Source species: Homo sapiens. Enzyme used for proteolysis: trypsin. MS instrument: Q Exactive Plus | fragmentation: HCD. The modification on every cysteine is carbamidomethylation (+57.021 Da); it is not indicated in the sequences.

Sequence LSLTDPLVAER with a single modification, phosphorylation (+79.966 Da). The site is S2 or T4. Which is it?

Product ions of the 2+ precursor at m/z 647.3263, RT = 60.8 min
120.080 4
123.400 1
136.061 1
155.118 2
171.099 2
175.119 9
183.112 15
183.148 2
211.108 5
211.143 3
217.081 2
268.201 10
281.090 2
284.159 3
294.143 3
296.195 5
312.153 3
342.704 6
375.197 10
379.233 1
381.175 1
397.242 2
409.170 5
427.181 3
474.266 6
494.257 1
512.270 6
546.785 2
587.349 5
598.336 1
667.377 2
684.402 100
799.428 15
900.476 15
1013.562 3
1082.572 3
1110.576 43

With the modification on S2 there is a fit to b2 at 281.090, y8 at 900.476 and y9 at 1013.562; with it on T4 there is not. Answer: S2 (LS(+79.97)LTDPLVAER).

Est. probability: 0.99
Matched peaks:
  175.119 y1
  183.112 b2-H3PO4
  183.148 int PL-CO
  211.143 int PL
  217.081 int TD
  281.090 b2
  296.195 b3-H3PO4
  342.704 y6++
  375.197 y3
  397.242 b4-H3PO4
  474.266 y4
  512.270 b5-H3PO4
  587.349 y5
  598.336 p-H3PO4++
  667.377 y6-NH3
  684.402 y6
  799.428 y7
  900.476 y8
  1013.562 y9
  1082.572 y10-H3PO4